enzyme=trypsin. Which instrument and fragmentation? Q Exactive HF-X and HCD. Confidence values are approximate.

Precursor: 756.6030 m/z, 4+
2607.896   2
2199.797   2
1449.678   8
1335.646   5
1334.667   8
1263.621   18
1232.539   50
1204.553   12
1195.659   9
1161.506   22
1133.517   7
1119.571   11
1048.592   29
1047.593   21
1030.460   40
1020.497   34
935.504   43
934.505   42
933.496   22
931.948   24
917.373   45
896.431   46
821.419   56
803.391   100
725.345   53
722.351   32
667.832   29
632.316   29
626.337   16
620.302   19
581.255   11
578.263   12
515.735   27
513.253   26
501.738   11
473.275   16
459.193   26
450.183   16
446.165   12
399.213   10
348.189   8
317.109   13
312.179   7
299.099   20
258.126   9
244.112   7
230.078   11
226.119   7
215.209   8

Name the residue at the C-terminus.
R = arginine.

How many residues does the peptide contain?
Number of residues: 26.

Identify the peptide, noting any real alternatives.
QQREEMDLMAWGVDAGSVEQHINSHR
Chance of being right: 0.99

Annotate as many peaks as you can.
258.126 internal-AW | 312.179 y2 | 399.213 y3 | 450.183 b7-H2O(2+) | 459.193 b7(2+) | 513.253 y4 | 515.735 b8(2+) | 581.255 b9(2+) | 626.337 y5 | 632.316 y11(2+) | 667.832 y12(2+) | 725.345 y13(2+) | 803.391 y15(2+) | 896.431 y16(2+) | 917.373 b7 | 931.948 y17(2+) | 1020.497 y8 | 1030.460 b8 | 1119.571 y9 | 1161.506 b9 | 1204.553 a10 | 1232.539 b10 | 1263.621 y11 | 1334.667 y12 | 1449.678 y13
Likely co-fragmented peptide: DNSFLIVTGNTGSGK, charge 2, m/z 755.38; its peaks: 230.078 b2 | 317.109 b3 | 348.189 y4 | 620.302 y7 | 933.496 y10